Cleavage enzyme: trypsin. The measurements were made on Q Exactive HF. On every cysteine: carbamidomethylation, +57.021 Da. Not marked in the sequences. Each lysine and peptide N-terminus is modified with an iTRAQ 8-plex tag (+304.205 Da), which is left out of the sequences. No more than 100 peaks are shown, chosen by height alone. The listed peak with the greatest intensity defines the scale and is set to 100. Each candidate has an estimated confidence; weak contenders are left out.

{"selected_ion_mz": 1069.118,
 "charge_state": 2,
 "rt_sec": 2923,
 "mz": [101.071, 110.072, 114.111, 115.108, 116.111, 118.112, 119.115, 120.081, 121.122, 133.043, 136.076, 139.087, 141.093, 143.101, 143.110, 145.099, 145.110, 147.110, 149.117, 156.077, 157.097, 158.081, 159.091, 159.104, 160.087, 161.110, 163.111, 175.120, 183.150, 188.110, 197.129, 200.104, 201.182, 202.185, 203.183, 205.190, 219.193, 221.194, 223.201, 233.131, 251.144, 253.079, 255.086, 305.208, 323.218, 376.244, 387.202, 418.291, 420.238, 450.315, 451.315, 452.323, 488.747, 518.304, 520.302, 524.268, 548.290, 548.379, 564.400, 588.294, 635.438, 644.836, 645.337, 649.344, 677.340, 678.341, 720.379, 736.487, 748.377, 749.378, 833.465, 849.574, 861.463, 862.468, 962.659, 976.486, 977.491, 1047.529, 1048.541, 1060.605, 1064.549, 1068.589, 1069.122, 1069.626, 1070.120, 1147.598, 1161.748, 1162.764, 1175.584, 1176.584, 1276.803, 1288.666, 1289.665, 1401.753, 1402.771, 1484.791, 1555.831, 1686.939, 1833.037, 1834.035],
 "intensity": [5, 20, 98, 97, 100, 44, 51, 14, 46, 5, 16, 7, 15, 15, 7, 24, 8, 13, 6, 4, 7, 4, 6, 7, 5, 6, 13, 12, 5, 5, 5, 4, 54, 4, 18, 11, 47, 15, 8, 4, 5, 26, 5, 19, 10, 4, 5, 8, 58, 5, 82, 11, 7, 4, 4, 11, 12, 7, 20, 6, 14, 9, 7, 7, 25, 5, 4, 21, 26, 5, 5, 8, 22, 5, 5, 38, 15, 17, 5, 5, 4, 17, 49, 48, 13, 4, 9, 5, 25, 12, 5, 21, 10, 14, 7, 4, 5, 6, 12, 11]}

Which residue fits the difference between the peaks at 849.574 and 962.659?
The step is 113.085; leucine or isoleucine (L/I) has residue mass 113.084 and matches it.

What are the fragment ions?
imm(Q) at 101.071, tag reporter at 114.111, tag reporter at 115.108, tag reporter at 116.111, tag reporter at 118.112, tag reporter at 119.115, tag reporter at 121.122, AQ internal at 200.104, b1 at 420.238, y1 at 451.315, y1 M+1 at 452.323, a2 at 520.302, b2 at 548.290, y2 at 564.400, y3 at 635.438, a3 at 649.344, b3 at 677.340, b3 M+1 at 678.341, a4 at 720.379, y4 at 736.487, b4 at 748.377, b4 M+1 at 749.378, a5 at 833.465, y5 at 849.574, b5 at 861.463, b5 M+1 at 862.468, y6 at 962.659, b6 at 976.486, b6 M+1 at 977.491, b7 at 1047.529, b7 M+1 at 1048.541, prec-NH3++ at 1060.605, prec++ at 1069.122, prec++ M+1 at 1069.626, prec++ M+2 at 1070.120, y8 at 1161.748, b8 at 1175.584, b8 M+1 at 1176.584, b9 at 1288.666, b9 M+1 at 1289.665, b10 at 1401.753, b11-H2O at 1484.791, b12-H2O at 1555.831, b13 at 1686.939

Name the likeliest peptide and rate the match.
{"DQEALDAQLITAIK": 0.99}